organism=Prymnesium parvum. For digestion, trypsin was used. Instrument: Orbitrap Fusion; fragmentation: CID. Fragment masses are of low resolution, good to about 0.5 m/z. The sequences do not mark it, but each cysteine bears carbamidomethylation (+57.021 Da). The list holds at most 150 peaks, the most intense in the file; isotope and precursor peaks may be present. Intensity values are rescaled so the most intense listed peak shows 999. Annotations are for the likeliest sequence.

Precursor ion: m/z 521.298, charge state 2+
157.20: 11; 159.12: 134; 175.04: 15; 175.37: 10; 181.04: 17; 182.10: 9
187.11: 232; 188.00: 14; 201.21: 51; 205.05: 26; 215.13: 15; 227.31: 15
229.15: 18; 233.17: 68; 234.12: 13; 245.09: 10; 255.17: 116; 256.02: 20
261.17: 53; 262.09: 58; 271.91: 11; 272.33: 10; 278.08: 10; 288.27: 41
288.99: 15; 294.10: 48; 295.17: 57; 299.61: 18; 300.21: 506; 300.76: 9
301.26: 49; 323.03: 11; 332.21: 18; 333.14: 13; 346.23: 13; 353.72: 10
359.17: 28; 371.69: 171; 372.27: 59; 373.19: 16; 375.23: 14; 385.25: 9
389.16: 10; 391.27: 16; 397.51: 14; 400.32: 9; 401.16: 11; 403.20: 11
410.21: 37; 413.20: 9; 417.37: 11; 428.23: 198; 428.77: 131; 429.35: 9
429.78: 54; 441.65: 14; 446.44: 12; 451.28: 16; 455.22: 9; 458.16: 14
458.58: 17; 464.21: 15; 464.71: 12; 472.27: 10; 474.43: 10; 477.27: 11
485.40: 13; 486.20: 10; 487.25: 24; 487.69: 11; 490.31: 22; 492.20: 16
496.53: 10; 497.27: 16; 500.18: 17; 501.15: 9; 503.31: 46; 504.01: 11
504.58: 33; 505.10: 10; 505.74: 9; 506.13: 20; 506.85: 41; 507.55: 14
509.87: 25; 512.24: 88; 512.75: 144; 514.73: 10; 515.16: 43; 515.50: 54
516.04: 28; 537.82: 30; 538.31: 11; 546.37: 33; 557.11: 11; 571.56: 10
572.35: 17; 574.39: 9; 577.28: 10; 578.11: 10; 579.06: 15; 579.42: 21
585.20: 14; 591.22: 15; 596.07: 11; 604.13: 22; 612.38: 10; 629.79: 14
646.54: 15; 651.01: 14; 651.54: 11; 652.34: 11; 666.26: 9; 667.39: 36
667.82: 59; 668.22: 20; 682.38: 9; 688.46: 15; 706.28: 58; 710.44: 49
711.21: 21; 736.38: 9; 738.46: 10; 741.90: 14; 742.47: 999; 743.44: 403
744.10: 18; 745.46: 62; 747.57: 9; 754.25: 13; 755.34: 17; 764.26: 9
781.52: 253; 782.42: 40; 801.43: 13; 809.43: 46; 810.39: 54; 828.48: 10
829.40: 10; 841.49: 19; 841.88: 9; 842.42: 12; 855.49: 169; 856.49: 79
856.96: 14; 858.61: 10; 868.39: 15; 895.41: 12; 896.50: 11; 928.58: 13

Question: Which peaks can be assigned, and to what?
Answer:
y6: 742.47
b3: 300.21
y6 iso1: 743.44
b2: 187.11
y7(2+): 428.23
y6(2+): 371.69
y7: 855.49
a2: 159.12
parent-H2O(2+): 512.24
y7 iso1: 856.49
y2: 288.27
y4: 546.37

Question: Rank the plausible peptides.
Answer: SVIPVEELR (0.90)

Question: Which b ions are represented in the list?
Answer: b2 and b3.

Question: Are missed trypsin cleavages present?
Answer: None present.

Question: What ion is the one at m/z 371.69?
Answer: m/z 371.69: y6(2+), the last 6 residues (PVEELR), charge 2+.